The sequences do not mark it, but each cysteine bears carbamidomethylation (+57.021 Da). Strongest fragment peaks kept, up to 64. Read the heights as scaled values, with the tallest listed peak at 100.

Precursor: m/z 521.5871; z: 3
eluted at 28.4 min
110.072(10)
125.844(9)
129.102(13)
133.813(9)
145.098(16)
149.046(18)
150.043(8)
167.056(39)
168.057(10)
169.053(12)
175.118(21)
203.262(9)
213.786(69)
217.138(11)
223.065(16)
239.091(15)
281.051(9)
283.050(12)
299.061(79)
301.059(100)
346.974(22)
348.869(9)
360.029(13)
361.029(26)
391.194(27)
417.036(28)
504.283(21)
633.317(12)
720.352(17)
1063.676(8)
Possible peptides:
  TAYHEQLSELSER (prob. 90%)
Calculated monoisotopic mass: 1561.7372 Da
Precursor mass error: +1.4 ppm
Bond coverage: 5 of 12
From protein: Phosphate-specific transport system accessory protein PhoU homolog 2 (phoU2, P9WI95)
Position in protein: 3-15
Organism: Mycobacterium tuberculosis
Measured neutral mass: 1561.739 Da
Peak labels:
110.072 → Imm-H
145.098 → a2
175.118 → y1
391.194 → y3
504.283 → y4
633.317 → y5
720.352 → y6

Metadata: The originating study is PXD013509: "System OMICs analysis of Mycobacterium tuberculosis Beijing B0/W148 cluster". The sample originates from Mycobacterium tuberculosis. Cells grown statically in Middlebrook 7H9 with OADC, bead-beating lysis, SDS/DTT, 1D SDS-PAGE, in-gel trypsin digestion (fractionated or total load), C18 cleanup; nano-LC C18 with Q Exactive HF, data-dependent top-25 HCD. Experimental condition: material: cells; medium: Middlebrook 7H9 with OADC; extract: whole-cell lysate, in-gel trypsin digest. Proteins were subjected to digestion with trypsin.